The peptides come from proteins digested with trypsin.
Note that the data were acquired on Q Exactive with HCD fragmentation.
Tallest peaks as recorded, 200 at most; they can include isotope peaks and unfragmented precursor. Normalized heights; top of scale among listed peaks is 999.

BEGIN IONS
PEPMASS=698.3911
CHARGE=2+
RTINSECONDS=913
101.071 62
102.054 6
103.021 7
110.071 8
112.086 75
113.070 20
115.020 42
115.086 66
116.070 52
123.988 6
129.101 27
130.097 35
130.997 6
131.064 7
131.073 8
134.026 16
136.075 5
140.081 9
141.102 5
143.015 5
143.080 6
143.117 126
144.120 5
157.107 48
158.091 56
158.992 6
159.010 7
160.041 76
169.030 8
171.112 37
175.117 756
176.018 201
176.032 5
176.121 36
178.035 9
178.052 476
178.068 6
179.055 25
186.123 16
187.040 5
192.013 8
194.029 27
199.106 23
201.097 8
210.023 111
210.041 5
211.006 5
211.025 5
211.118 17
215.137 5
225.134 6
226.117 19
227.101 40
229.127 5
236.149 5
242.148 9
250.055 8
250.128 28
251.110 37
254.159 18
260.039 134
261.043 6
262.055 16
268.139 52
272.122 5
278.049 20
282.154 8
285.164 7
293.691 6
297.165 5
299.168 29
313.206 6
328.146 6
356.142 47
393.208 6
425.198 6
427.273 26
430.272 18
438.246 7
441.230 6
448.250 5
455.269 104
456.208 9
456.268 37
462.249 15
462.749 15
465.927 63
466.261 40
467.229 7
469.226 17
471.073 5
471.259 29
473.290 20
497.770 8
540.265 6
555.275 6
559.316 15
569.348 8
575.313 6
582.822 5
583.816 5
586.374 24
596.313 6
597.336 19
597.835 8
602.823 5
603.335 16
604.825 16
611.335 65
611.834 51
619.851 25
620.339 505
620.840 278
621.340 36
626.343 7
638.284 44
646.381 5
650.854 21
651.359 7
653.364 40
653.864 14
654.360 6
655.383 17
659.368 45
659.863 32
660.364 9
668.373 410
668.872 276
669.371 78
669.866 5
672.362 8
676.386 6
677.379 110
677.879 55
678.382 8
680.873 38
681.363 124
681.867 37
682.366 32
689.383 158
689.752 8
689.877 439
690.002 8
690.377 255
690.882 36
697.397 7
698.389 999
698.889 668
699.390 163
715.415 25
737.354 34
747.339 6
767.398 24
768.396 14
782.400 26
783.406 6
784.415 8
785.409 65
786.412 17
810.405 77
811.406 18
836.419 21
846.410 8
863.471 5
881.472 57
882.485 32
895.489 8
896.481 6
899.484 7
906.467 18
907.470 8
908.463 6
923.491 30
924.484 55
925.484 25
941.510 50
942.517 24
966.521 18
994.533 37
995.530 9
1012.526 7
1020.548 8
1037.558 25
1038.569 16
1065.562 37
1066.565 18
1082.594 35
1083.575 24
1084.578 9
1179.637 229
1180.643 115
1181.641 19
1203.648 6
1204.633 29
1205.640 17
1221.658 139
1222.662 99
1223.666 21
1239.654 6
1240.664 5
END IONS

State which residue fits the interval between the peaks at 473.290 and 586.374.
For a gap of 113.084, the match is leucine or isoleucine (L/I), with residue mass 113.084.

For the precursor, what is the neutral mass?
A neutral mass of 1394.768 Da follows from (m/z − 1.00728) × 2.

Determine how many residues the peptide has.
Its length is 12 residues.

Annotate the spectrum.
y1 at 175.117, y4 at 473.290, y5 at 586.374, y6 at 715.415, y8 at 941.510, y8++ at 471.259, b2 at 171.112, b3 at 299.168, b4 at 455.269, b6 at 681.363, b7 at 810.405, b8 at 923.491, b8++ at 462.249, b9 at 994.533, b9++ at 497.770, b10 at 1065.562, b11 at 1221.658, b11++ at 611.335, y1-H2O at 157.107, y1-NH3 at 158.091, y2-H2O at 313.206, y5-NH3 at 569.348, y8-NH3 at 924.484, y8-NH3++ at 462.749, y10-NH3++ at 604.825, b4-NH3 at 438.246, b8-NH3 at 906.467, b11-H2O at 1203.648, b11-NH3 at 1204.633, b11-NH3++ at 602.823, a2 at 143.117, a4 at 427.273, a6 at 653.364, a8 at 895.489, parent-H2O++ at 689.383, parent-NH3++ at 689.877, parent++ at 698.389, internal-PEE at 356.142, internal-PEEI at 469.226, internal-PEEIA at 540.265, imm. Q at 101.071, imm. E at 102.054, imm. R-NH3 at 112.086, a2 isotope at 144.120, y1 isotope at 176.121, b11++ isotope at 611.834, b6 isotope at 682.366, parent-NH3++ isotope at 690.377, parent-NH3++ 2nd isotope at 690.882, parent++ isotope at 698.889, parent++ 2nd isotope at 699.390, b7 isotope at 811.406, b8-NH3 isotope at 907.470, y8-NH3 isotope at 925.484, y8 isotope at 942.517, b9 isotope at 995.530, b10 isotope at 1066.565, b11-NH3 isotope at 1205.640, b11 isotope at 1222.662, b11 2nd isotope at 1223.666

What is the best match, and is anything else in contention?
GLQRPEEIAARR
Match probability: 0.99

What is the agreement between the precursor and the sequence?
Calc. m/z 698.3944, error -4.7 ppm.

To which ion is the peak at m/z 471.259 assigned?
You are looking at y8++ at m/z 471.259, which corresponds to the last 8 residues (PEEIAARR), charge 2+.

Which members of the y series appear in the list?
y1, y4, y5, y6 and y8.

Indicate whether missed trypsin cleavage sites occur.
Number missed: 1, directly after R11.